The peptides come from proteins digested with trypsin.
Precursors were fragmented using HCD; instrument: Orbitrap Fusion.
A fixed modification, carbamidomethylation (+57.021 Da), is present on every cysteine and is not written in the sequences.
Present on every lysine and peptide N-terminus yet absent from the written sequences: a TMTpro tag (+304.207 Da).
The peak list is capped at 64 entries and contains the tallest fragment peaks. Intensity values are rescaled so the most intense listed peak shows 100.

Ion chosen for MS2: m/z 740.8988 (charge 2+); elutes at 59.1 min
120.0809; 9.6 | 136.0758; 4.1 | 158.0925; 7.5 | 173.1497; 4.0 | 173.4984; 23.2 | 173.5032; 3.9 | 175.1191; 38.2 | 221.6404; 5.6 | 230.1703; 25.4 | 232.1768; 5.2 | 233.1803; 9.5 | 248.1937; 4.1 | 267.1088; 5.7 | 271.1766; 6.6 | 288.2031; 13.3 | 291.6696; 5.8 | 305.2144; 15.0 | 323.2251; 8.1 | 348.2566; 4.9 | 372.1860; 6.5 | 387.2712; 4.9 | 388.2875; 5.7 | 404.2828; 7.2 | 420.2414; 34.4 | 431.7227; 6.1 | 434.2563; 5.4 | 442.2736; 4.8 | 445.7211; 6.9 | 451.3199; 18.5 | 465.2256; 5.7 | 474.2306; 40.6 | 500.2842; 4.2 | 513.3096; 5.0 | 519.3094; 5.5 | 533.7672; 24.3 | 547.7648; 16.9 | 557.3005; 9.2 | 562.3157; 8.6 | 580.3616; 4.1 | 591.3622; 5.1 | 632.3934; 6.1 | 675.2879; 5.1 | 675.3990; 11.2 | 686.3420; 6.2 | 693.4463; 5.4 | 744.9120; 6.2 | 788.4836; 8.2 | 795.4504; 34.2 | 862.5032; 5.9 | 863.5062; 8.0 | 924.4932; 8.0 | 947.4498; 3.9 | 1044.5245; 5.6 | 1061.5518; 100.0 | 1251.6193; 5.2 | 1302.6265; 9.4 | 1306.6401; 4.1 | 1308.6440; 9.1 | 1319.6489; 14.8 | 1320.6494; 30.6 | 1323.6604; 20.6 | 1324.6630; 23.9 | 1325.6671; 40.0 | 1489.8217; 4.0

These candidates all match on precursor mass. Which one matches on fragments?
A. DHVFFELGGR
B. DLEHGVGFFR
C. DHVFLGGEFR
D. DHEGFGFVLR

D
How many b and y ions does each candidate match? 5 for A, 3 for B, 5 for C and 14 for D.

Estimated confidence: 99%
Peaks accounted for:
m/z 175.1191: y1+
m/z 288.2031: y2+
m/z 387.2712: y3+
m/z 591.3622: y5+
m/z 795.4504: y7+
m/z 924.4932: y8+
m/z 1061.5518: y9+
m/z 420.2414: b1+
m/z 557.3005: b2+
m/z 686.3420: b3+
m/z 445.7211: b5++
m/z 947.4498: b6+
m/z 474.2306: b6++
m/z 547.7648: b7++
m/z 158.0925: y1-NH3+
m/z 271.1766: y2-NH3+
m/z 1044.5245: y9-NH3+
m/z 465.2256: b6-H2O++
m/z 267.1088: internal-HE
m/z 120.0809: immonium F
m/z 305.2144: cleaved tag